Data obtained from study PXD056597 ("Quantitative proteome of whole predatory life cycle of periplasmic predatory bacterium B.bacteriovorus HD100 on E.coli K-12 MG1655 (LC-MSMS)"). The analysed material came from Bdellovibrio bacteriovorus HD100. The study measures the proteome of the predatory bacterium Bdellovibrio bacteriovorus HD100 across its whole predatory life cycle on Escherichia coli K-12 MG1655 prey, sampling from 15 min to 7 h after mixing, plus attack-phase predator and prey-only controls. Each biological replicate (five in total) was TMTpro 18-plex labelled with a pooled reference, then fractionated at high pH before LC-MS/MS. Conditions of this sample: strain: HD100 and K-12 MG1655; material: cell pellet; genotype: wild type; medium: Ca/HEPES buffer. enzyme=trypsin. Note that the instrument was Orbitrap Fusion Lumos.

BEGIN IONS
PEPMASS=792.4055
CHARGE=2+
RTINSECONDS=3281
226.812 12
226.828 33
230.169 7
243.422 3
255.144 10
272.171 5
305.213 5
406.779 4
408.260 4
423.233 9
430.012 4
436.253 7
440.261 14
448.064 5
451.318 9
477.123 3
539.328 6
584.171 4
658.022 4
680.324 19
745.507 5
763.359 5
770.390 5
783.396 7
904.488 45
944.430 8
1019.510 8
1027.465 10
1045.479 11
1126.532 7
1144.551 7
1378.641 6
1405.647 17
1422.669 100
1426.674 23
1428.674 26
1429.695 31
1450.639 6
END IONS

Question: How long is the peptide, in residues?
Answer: 11 residues long.

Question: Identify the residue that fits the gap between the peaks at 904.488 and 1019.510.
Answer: Difference 115.022, in line with aspartate (D) (residue mass 115.027).

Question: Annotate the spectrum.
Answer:
| m/z | ion |
|---|---|
| 904.488 | y8 |
| 680.324 | b3 |
| 440.261 | y4 |
| 1045.479 | b6 |
| 255.144 | y2-NH3 |
| 1027.465 | b6-H2O |
| 423.233 | y4-NH3 |
| 944.430 | b5 |
| 1019.510 | y9 |
| 1144.551 | b7 |
| 1126.532 | b7-H2O |
| 436.253 | b1 |
| 783.396 | parent-H2O^2+ |
| 539.328 | y5 |
| 272.171 | y2 |
| 763.359 | b4-H2O |
| 305.213 | cleaved tag |
| 408.260 | a1 |

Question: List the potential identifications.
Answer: (+304.21)-MEDTYTVPAPR 99%

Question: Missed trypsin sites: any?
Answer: Zero missed sites.